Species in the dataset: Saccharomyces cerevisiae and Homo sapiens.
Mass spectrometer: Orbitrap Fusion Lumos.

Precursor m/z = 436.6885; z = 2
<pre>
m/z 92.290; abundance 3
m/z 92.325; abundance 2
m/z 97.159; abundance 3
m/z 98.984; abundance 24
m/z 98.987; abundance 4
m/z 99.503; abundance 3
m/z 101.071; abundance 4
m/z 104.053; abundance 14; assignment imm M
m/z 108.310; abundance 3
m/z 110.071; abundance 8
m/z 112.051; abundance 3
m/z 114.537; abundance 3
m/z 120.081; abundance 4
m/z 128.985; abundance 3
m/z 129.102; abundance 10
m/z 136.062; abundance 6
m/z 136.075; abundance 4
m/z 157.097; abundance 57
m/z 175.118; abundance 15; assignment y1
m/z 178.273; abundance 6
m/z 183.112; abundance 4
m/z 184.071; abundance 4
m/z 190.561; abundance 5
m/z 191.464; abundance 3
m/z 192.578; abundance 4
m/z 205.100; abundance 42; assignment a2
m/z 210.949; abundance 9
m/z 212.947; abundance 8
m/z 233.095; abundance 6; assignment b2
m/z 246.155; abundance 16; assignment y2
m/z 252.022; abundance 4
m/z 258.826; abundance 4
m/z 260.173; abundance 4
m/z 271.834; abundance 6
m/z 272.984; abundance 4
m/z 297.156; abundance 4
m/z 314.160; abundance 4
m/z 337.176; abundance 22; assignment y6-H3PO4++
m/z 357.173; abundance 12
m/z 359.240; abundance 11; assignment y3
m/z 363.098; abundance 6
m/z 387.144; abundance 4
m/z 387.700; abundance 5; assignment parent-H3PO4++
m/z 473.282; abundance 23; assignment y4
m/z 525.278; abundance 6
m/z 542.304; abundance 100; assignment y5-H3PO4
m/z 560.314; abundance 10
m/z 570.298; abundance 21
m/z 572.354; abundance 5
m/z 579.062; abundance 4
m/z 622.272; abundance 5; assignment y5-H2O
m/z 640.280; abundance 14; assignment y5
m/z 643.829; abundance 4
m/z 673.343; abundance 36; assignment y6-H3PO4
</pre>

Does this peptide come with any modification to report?
Modified: yes (phosphorylation on S3).

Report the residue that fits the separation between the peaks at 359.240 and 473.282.
Here the gap is 114.042, a match for asparagine (N) with its residue mass of 114.043.

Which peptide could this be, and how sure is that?
TMS[+79.9663]NLAR [confident, 99%]

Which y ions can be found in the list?
y1, y2, y3, y4 and y5.

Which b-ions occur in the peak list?
b2.

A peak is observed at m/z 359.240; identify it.
m/z 359.240 represents y3, namely the last 3 residues (LAR), charge 1+.